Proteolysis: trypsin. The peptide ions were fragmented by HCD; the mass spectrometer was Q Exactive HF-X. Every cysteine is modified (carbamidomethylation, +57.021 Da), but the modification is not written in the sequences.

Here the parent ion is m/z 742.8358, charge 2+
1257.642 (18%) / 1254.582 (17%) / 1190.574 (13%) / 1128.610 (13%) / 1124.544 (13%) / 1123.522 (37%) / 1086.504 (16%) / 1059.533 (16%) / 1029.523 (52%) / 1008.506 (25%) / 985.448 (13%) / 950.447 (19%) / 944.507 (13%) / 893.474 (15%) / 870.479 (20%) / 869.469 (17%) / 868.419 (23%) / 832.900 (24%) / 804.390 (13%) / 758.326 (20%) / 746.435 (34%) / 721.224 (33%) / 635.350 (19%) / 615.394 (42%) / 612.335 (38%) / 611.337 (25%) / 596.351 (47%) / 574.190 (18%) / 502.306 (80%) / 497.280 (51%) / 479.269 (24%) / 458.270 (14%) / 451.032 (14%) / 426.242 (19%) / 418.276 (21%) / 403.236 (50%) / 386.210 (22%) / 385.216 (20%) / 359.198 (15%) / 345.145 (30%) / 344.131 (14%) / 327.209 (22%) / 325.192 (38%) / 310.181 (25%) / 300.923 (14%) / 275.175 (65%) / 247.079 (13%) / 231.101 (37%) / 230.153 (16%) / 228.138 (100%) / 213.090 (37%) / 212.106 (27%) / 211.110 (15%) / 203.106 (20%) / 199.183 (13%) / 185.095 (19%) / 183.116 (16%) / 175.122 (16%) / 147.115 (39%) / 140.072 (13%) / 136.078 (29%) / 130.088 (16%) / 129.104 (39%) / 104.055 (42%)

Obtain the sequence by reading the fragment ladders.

Neutral mass 1483.657 Da (precursor m/z 742.8358, 2+).

y series, reading in from the C-terminus, initial value water plus a proton (19.018):
y1 147.115: +128.097 = K
y? 275.175: +128.060 = a gap consistent with Q, or A + G
y? 403.236: +128.061 = Q
y? 502.306: +99.070 = V
y? 615.394: +113.088 = L/I
y? 746.435: +131.041 = M
y? 893.474: +147.039 = M(+15.99)
y? 1008.506: +115.032 = D
y? 1123.522: +115.016 = D
y? 1254.582: +131.060 = M
Taking the last y ion from MH+ leaves 230.08 = a gap consistent with E + T

Reading, N- to C-terminus: (230.08 Da)MDDM(ox)MLVQ(128.060 Da)K (unresolved stretches are given as masses). Mass does not tell L from I, so L stands for either.

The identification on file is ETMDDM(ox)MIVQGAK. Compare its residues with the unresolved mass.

230.08 Da is ET, whose residues add up to 230.090.
128.060 Da is GA, whose residues add up to 128.059.
The peptide's calculated mass is 1483.636 Da.

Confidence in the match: 0.98
Peaks accounted for: 147.115 = y1, 275.175 = y3, 403.236 = y4, 502.306 = y5, 615.394 = y6, 746.435 = y7, 893.474 = y8, 1008.506 = y9, 1123.522 = y10, 1254.582 = y11, 231.101 = b2, 129.104 = y1-H2O, 130.088 = y1-NH3, 386.210 = y4-NH3, 944.507 = y9-CH4SO, 1059.533 = y10-CH4SO, 1190.574 = y11-CH4SO, 213.090 = b2-H2O, 344.131 = b3-H2O, 574.190 = b5-H2O, 721.224 = b6-H2O, 203.106 = a2, 104.055 = imm. M